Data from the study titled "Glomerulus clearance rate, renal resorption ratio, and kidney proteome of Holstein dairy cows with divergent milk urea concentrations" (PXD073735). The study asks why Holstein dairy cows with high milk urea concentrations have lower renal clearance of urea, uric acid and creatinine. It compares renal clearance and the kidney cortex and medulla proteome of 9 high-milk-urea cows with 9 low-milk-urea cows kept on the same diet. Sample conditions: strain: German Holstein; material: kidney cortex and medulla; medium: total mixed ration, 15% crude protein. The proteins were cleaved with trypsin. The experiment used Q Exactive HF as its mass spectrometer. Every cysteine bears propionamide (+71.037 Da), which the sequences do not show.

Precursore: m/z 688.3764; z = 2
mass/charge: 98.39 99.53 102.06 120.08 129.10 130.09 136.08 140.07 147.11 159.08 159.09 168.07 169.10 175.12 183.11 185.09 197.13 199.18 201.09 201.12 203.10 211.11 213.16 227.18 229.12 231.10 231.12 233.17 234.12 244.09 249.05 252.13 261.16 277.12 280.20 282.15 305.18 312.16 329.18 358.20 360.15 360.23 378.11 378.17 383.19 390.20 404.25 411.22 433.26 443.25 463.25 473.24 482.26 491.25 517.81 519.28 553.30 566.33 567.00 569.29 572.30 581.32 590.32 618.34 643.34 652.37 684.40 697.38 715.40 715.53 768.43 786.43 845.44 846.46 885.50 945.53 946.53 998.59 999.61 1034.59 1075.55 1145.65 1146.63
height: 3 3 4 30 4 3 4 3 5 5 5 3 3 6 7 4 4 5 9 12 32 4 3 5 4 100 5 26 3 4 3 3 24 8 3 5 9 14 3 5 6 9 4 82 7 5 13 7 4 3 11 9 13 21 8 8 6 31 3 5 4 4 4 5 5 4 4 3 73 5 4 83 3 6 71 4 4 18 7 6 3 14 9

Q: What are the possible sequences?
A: TEFLVAPVDVASK
Match confidence: firm, 99%

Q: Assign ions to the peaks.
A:
* 102.06 = immonium E
* 120.08 = immonium F
* 129.10 = y1-H2O
* 130.09 = y1-NH3
* 147.11 = y1
* 159.08 = AS internal
* 169.10 = AP internal
* 197.13 = PV internal
* 203.10 = a2
* 213.16 = LV internal
* 231.10 = b2
* 233.17 = FL-CO internal
* 261.16 = FL internal
* 277.12 = EF internal
* 305.18 = y3
* 312.16 = PVD internal
* 358.20 = y7 2+
* 360.15 = b3-H2O
* 360.23 = FLV internal
* 378.17 = b3
* 383.19 = APVD internal
* 390.20 = EFL internal
* 404.25 = y4
* 411.22 = PVDV internal
* 443.25 = y9 2+
* 463.25 = a4
* 473.24 = b4-H2O
* 482.26 = PVDVA internal
* 491.25 = b4
* 519.28 = y5
* 569.29 = PVDVAS internal
* 572.30 = b5-H2O
* 590.32 = b5
* 643.34 = b6-H2O
* 697.38 = y7-H2O
* 715.40 = y7
* 786.43 = y8
* 885.50 = y9
* 998.59 = y10
* 1145.65 = y11